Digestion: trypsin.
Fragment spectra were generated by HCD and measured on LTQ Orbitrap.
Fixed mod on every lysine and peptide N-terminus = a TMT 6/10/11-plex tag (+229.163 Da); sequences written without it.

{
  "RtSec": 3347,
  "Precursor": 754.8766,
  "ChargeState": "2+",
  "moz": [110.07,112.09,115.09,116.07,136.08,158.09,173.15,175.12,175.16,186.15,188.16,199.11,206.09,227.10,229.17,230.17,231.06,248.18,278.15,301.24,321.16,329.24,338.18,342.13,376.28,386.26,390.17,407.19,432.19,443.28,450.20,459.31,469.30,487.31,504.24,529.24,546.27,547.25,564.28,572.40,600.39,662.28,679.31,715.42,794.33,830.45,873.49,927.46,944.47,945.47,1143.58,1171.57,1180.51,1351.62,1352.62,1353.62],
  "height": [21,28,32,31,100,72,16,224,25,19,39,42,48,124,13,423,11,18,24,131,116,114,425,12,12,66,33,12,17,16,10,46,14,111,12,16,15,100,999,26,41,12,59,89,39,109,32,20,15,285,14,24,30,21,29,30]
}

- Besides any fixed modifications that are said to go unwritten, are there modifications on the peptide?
  None.

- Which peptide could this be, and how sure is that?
  VGTIDDDPEYR
Posterior probability: 99%

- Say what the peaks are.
  y_1 at 175.12; y_2 at 338.18; y_4 at 564.28; y_5 at 679.31; y_6 at 794.33; y_10 at 1180.51; b_1 at 329.24; b_2 at 386.26; b_3 at 487.31; b_4 at 600.39; b_5 at 715.42; b_6 at 830.45; b_7 at 945.47; b_9 at 1171.57; y_1-17 at 158.09; y_2-17 at 321.16; y_3-17 at 450.20; y_4-18 at 546.27; y_4-17 at 547.25; y_5-17 at 662.28; b_3-18 at 469.30; b_7-18 at 927.46; a_1 at 301.24; a_3 at 459.31; a_4 at 572.40; a_9 at 1143.58; internal-PE-28 at 199.11; internal-PE at 227.10; internal-DD at 231.06; internal-DPE at 342.13; internal-PEY at 390.17; imm. R-17 at 112.09; imm. Y at 136.08; whole tag at 230.17

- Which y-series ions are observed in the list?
  y1, y2, y4, y5, y6 and y10.

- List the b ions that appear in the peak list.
  b1, b2, b3, b4, b5, b6, b7 and b9.

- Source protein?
  Regulator of nonsense transcripts 3B (UPF3B, Q9BZI7), residues 151 to 161.

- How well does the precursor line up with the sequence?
  The m/z calculates to 754.8751, so the error is +1.9 ppm.